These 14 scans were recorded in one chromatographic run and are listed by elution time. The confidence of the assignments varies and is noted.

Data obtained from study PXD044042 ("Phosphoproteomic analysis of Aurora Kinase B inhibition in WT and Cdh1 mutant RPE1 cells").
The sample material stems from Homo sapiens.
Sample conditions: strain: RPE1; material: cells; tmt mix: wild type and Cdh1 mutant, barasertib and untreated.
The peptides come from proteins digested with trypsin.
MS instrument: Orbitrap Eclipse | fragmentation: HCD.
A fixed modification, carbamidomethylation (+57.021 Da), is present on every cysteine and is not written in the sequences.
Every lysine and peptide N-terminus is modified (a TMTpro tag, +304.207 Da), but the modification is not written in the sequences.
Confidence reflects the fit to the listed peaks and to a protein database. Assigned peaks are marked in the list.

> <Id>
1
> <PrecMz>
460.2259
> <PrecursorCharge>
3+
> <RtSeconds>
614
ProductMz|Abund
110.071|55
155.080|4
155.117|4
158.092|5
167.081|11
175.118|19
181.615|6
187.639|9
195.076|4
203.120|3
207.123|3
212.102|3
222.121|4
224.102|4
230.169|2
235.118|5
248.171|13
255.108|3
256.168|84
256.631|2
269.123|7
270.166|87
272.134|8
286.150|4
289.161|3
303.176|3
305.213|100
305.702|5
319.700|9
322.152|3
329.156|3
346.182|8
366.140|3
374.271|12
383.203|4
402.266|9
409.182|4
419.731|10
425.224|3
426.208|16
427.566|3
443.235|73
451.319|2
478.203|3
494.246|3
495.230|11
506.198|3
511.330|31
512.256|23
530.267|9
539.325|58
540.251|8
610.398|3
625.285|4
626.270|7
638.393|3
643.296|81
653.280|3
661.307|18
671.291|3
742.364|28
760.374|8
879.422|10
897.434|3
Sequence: no reliable match

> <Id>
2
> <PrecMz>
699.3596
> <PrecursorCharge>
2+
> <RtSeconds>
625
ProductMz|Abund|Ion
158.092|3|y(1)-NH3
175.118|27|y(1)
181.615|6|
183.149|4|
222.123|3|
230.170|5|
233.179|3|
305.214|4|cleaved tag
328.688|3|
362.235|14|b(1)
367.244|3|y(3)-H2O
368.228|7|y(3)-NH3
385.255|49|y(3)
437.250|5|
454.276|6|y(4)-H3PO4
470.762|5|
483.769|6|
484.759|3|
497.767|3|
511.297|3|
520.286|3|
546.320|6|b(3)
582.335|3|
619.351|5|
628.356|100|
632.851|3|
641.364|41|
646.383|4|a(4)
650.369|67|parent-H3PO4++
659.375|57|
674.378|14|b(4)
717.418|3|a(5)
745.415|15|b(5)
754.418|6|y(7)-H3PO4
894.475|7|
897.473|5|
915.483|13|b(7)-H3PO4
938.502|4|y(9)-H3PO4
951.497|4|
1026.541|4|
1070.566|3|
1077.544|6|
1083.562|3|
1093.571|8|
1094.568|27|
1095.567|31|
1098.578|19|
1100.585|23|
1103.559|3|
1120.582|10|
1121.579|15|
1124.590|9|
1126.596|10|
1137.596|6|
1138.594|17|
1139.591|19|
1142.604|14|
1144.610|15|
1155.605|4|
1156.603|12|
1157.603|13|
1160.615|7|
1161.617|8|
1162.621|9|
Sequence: GPSQATS[Phospho]PIR, confident, 99%

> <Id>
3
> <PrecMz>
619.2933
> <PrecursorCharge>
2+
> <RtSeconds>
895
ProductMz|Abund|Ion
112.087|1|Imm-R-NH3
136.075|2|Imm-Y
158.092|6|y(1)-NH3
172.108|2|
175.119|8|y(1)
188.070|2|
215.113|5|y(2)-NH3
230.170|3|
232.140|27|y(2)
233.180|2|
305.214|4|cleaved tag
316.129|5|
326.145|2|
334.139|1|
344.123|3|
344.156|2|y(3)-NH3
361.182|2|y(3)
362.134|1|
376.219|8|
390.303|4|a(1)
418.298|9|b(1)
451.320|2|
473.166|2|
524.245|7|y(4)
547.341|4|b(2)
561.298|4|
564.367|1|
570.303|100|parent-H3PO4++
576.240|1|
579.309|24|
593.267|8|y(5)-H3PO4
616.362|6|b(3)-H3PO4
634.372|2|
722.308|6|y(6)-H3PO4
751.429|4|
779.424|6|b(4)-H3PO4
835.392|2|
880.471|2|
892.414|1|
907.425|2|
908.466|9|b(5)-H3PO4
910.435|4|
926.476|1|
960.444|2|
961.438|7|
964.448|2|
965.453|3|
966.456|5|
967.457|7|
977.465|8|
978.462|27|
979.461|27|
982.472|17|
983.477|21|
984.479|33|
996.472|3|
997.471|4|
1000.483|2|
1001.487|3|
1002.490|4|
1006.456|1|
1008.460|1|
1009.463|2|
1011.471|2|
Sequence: IES[Phospho]YEGR, confident, 99%

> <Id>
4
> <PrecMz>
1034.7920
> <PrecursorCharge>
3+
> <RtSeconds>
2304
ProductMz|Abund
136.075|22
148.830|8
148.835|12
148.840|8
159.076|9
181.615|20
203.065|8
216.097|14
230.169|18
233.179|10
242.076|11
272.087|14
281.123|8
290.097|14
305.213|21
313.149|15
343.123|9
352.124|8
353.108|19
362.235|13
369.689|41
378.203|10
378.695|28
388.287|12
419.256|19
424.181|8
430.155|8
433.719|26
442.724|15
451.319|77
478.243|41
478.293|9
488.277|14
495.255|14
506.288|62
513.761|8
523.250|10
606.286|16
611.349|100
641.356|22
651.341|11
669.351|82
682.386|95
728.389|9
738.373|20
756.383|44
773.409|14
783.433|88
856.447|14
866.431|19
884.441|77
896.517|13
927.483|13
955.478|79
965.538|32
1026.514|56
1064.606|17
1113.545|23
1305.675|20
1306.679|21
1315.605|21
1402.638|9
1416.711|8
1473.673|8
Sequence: unknown

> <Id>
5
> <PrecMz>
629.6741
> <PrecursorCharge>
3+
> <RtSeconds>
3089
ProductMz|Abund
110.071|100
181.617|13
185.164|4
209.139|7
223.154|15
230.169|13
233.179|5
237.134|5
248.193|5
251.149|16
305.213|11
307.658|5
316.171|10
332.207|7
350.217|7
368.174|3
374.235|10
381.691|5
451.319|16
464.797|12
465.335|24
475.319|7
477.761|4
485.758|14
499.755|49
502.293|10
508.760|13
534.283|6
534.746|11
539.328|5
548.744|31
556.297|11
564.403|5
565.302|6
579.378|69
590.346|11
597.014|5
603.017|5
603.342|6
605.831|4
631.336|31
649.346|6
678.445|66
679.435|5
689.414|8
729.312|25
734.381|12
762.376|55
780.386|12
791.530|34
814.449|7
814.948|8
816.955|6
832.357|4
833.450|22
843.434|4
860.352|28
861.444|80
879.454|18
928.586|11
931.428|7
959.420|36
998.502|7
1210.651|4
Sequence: none found

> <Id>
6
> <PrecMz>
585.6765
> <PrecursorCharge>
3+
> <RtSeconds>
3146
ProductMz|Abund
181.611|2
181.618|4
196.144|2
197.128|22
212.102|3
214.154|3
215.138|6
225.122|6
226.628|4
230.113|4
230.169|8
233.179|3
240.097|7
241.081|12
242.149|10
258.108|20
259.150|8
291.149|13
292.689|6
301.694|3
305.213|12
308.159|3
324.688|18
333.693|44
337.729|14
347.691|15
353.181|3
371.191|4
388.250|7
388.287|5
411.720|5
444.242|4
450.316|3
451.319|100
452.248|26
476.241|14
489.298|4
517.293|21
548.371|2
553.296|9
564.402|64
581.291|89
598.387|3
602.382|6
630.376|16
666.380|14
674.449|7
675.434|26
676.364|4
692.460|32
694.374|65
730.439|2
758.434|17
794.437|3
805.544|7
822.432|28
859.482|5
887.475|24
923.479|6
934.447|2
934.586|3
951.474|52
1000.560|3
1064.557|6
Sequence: unknown

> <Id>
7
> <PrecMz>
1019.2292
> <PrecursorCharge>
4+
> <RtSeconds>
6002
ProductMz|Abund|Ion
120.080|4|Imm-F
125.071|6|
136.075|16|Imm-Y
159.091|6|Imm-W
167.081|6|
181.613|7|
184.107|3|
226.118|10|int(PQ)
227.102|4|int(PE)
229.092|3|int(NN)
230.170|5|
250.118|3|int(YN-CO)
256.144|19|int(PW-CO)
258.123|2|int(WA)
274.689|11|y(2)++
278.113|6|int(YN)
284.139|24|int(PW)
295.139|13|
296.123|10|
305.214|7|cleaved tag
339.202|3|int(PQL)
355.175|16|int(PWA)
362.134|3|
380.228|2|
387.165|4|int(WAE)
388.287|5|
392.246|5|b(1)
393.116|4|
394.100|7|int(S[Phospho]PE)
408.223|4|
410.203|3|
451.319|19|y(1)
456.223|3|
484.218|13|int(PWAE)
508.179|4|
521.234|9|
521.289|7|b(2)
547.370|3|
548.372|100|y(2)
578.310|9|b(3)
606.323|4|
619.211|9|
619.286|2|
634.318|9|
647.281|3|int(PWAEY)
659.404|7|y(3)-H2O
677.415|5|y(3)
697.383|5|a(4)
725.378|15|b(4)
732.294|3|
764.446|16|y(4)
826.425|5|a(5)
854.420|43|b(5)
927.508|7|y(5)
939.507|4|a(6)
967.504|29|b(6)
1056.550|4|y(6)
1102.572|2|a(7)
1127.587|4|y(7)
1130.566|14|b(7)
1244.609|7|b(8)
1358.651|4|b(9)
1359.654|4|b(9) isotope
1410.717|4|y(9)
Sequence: SEGFELYNNSTQNGS[Phospho]PESPQLPWAEYSEPK, possible, 40%; SEGFELYNNSTQNGSPES[Phospho]PQLPWAEYSEPK, possible, 40%; SEGFELYNNS[Phospho]TQNGSPESPQLPWAEYSEPK, unlikely, 10%; SEGFELYNNST[Phospho]QNGSPESPQLPWAEYSEPK, unlikely, 5%
Too few site-determining ions to place the modification firmly.

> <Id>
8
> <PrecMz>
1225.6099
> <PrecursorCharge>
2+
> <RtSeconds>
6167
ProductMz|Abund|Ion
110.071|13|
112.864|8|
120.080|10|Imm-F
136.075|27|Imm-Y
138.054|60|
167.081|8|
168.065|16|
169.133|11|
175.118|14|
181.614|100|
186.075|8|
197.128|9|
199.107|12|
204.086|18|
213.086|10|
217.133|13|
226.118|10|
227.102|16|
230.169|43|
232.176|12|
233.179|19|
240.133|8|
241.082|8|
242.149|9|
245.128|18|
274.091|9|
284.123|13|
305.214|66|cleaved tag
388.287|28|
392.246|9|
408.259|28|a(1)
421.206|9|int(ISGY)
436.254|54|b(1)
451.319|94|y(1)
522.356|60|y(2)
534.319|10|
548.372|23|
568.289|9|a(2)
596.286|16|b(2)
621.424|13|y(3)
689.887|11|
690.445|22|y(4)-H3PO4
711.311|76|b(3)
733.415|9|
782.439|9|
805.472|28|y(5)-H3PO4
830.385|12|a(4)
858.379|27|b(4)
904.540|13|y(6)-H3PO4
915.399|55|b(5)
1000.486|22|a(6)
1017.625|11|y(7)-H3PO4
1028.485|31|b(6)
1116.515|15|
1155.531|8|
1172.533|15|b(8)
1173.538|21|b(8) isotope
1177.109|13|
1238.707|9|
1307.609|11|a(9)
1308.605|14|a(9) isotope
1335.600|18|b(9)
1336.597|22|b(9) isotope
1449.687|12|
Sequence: MCDFGISGYLVDS[Phospho]VAK, confident, 99%

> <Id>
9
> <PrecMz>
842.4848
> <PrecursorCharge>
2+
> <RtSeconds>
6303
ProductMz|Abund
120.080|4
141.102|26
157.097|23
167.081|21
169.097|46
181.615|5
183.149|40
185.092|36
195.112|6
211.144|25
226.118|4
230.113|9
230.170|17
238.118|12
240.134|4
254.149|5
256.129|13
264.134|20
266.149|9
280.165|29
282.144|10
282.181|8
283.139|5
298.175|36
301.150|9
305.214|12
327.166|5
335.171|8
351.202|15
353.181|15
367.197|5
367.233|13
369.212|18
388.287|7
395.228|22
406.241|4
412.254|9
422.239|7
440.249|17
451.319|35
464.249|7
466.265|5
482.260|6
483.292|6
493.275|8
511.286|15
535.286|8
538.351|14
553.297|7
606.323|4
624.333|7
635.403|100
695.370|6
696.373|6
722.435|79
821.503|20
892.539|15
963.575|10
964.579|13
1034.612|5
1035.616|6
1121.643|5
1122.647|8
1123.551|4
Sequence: no reliable match

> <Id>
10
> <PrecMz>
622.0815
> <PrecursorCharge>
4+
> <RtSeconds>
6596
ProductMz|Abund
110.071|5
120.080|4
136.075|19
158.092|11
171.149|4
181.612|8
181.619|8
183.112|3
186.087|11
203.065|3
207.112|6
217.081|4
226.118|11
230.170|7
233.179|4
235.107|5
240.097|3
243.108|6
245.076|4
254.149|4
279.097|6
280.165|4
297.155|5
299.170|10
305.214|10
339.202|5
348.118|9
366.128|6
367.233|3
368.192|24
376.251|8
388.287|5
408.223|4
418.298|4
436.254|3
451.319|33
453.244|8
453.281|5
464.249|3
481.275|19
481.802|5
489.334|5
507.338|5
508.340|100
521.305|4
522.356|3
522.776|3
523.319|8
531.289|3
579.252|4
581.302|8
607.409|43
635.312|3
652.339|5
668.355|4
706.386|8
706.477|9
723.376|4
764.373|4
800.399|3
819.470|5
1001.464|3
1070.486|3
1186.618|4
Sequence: no peptide assigned

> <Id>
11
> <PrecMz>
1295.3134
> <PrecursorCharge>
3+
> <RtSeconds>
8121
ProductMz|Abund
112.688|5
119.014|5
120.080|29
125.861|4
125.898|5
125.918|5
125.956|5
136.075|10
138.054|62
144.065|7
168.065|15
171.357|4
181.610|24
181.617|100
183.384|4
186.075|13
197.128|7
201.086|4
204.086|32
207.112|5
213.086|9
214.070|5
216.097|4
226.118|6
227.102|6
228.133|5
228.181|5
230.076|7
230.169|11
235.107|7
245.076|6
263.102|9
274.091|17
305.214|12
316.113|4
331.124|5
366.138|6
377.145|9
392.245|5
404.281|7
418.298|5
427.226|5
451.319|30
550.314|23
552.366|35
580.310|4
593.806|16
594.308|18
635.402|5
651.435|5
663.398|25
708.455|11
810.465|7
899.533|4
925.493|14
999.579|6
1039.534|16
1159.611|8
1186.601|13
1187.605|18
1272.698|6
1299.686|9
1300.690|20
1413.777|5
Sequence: none found

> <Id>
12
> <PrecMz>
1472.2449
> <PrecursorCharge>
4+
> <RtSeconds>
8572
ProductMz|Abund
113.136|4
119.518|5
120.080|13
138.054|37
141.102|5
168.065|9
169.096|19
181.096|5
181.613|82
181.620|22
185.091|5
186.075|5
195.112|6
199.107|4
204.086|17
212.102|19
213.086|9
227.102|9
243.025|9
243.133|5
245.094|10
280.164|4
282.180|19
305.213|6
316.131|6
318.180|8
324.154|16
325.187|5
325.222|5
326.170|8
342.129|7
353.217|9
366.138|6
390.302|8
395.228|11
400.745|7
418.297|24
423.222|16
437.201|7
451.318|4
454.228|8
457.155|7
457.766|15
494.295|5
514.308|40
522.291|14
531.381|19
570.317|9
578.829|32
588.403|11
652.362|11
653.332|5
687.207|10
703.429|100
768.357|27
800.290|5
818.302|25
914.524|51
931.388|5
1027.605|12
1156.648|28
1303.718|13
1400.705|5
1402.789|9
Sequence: no confident match

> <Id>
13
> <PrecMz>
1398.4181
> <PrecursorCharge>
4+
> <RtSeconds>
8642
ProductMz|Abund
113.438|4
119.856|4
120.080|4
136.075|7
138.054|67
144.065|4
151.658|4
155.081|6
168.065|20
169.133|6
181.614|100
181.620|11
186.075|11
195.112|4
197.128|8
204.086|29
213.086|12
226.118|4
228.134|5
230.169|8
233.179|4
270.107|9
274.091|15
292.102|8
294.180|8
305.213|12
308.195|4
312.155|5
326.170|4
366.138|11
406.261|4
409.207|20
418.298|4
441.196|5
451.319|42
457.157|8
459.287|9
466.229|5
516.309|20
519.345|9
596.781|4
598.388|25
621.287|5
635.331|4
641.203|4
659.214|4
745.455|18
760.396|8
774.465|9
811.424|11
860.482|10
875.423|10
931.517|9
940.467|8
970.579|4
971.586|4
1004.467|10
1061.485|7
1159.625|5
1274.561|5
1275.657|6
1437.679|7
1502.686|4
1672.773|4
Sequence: no peptide assigned

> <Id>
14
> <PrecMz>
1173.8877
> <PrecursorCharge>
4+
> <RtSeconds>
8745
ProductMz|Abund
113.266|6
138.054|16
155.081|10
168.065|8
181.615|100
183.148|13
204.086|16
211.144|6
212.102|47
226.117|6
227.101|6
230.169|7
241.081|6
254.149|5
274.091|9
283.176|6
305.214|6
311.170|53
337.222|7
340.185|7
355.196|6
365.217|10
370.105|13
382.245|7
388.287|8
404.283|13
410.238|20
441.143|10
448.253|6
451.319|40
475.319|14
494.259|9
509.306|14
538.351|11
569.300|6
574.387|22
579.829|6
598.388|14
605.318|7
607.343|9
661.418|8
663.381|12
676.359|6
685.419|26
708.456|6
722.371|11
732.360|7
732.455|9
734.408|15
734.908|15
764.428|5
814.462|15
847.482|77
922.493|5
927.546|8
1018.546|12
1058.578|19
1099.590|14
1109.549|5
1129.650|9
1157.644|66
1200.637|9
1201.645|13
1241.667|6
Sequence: no peptide assigned